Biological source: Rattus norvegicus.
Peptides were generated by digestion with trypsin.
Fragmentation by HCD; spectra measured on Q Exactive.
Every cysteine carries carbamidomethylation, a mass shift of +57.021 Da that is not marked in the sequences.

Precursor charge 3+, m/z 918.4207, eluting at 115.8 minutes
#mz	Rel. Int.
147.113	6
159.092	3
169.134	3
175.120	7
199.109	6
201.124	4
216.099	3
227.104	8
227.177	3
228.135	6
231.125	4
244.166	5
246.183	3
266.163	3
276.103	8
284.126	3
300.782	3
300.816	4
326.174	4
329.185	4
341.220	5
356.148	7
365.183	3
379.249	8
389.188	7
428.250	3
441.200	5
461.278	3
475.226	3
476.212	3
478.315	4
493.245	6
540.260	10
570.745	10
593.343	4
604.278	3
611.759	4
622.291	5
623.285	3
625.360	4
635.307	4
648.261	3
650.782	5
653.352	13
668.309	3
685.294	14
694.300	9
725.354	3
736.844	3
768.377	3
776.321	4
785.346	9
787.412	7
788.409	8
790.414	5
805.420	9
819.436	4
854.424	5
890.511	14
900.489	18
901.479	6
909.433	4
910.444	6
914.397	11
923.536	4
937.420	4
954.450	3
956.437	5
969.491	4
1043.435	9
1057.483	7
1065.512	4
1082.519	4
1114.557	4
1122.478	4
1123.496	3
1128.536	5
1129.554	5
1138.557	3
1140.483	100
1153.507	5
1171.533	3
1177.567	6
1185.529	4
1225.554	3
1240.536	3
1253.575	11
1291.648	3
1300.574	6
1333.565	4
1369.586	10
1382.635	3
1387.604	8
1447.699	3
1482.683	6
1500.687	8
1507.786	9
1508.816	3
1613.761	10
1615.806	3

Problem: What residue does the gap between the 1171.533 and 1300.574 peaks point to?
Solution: The separation is 129.041, consistent with glutamate (E) at residue mass 129.043.

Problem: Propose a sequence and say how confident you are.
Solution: FPTLEHCATGGESLLPEEYEQW(+31.99)K (90%)

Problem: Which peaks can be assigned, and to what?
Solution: 147.113 y1, 159.092 immonium W, 199.109 int(PT), 201.124 int(SL), 216.099 int(TGG), 227.104 int(PE), 227.177 int(LL), 356.148 int(PEE), 365.183 y2, 476.212 y3-NH3, 493.245 y3, 570.745 y8(2+), 604.278 y4-H2O, 622.291 y4, 650.782 b12(2+), 685.294 b13-H2O(2+), 694.300 b13(2+), 725.354 b6, 785.346 y5, 914.397 y6, 956.437 b8, 1043.435 y7, 1057.483 b9, 1122.478 y8-H2O, 1140.483 y8, 1153.507 b11-H2O, 1171.533 b11, 1253.575 y9, 1300.574 b12, 1369.586 b13-H2O, 1387.604 b13, 1482.683 b14-H2O, 1500.687 b14, 1613.761 b15

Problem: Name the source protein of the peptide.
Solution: medium-chain acyl-CoA ligase (Acsm1, A0A0G2K125), residues 414 to 436.